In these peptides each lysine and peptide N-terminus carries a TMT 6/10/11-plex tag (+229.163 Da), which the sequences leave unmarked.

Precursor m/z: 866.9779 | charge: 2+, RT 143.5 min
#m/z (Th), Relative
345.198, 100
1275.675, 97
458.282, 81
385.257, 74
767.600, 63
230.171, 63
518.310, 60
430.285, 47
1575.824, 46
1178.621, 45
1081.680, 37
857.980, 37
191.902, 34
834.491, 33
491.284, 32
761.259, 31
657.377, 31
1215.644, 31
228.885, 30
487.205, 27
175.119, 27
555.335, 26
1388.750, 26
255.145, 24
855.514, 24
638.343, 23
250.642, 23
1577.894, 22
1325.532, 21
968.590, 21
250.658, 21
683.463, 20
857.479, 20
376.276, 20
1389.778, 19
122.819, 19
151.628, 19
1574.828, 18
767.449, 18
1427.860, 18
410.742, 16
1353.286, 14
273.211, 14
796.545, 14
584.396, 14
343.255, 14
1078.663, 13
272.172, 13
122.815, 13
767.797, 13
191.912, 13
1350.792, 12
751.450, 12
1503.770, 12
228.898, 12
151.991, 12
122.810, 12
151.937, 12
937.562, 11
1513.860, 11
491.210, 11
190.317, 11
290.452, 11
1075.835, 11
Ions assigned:
| m/z | ion |
|---|---|
| 175.12 | y1 +R |
| 272.17 | y2 +P |
| 518.31 | y4 +FV |
| 1178.62 | y10 |
| 1275.68 | y11 +P |
| 638.34 | y11(2+) |
| 1388.75 | y12 +L |
| 345.20 | b1 +D |
| 458.28 | b2 +L |
| 555.34 | b3 +P |
| 751.45 | b5 +PV |
| 937.56 | b7 +SV |
| 1215.64 | b9 +YD |
| 255.15 | y2-NH3 |
| 430.29 | a2 |
| 857.98 | p-H2O(2+) |
| 230.17 | whole tag |
Match: DLPPVSVYDFVPR
Confidence in the match: 99%
Modifications: only the fixed ones
Molecular formula: C79[13C]4H126N17[15N]O22
Monoisotopic mass: 1731.9399 Da
Cleavages seen: 8 of 12
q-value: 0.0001
Protein: tRNA (Adenosine(37)-N6)-threonylcarbamoyltransferase complex dimerization subunit type 1 TsaB (tsaB, A0AAP8LVS2)
Species: Lacticaseibacillus rhamnosus
Residues the ladder does not order: P4-V5, S6-V7, Y8-D9, F10-V11

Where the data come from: Sample organism: Lacticaseibacillus rhamnosus. Digest: trypsin. Note that fragmentation was by HCD.